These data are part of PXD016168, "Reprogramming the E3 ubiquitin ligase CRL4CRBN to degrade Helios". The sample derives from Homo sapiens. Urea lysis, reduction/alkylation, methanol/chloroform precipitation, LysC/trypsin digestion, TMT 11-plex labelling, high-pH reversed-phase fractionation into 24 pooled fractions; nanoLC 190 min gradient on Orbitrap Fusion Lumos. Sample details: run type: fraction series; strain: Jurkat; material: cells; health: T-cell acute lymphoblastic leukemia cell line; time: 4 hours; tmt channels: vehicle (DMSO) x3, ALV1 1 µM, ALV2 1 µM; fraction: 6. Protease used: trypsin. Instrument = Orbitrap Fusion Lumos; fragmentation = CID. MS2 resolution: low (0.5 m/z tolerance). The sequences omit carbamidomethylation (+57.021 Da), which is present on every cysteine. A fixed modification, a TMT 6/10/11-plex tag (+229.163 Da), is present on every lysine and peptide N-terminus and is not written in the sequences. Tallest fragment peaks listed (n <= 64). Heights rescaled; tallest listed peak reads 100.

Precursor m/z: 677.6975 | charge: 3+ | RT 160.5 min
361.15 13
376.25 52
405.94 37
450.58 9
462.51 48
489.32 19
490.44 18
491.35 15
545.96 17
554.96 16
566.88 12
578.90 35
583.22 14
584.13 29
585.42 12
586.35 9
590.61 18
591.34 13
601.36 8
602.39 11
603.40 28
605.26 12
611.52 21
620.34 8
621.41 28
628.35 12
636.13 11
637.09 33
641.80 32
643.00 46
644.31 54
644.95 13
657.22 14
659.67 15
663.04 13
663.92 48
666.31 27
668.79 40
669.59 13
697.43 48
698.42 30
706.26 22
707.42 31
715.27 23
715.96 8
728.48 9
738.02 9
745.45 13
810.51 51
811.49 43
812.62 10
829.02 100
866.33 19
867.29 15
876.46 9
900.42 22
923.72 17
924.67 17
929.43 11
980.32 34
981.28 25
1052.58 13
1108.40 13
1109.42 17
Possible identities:
- QLLILLQNCTDEGER (confidence 99%)
PTMs: only the fixed ones
Molecular formula: C83[13C]4H148N23[15N]O29S
Calculated mass: 2030.0669 Da
Source protein: Ribonuclease P/MRP protein subunit POP5 (POP5, Q969H6)
Position in protein: 121-135
Taxon: Homo sapiens
Observed mass: 2030.071 Da
Residues whose order the peaks leave open: Q1-I4, D11-E12, G13-E14
Peaks accounted for: {"b5": 810.51, "b4": 697.43, "y8": 980.32, "y8 isotope": 981.28, "y6": 706.26, "y10^2+": 611.52, "y7": 866.33, "b6": 923.72, "y9^2+": 554.96, "y9": 1108.40, "y3": 361.15, "y5": 605.26, "b14^2+": 929.43}